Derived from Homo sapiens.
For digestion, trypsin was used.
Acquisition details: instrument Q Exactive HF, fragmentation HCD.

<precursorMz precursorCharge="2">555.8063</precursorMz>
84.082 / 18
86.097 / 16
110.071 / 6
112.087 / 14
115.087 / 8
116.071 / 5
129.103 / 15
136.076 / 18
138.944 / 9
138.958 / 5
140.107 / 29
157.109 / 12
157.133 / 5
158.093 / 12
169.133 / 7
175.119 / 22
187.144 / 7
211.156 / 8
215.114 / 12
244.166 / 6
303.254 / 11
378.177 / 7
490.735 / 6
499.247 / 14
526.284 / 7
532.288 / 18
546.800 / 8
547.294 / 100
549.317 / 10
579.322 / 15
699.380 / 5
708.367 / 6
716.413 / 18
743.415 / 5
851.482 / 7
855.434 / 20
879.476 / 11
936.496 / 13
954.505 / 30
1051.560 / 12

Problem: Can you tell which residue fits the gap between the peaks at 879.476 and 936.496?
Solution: With a residue mass of 57.021, glycine (G) matches the gap of 57.020.

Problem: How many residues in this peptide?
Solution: Number of residues: 8.

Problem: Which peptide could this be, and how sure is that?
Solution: RVFEK(+56.03)YGR, 90%

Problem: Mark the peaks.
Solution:
* 175.119 = y1
* 579.322 = y4
* 708.367 = y5
* 855.434 = y6
* 954.505 = y7
* 532.288 = b4
* 716.413 = b5
* 879.476 = b6
* 936.496 = b7
* 157.109 = y1-H2O
* 158.093 = y1-NH3
* 215.114 = y2-NH3
* 378.177 = y3-NH3
* 699.380 = b5-NH3
* 851.482 = a6
* 546.800 = parent-H2O++
* 547.294 = parent-NH3++
* 112.087 = immonium R-NH3
* 136.076 = immonium Y

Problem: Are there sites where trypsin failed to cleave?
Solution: 1 found, after R1.

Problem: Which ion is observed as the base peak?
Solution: At m/z 547.294 the ion is parent-NH3++, which denotes the whole peptide after loss of ammonia.

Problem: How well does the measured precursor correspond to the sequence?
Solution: The calculated value is m/z 555.8064, and the resulting error is -0.1 ppm.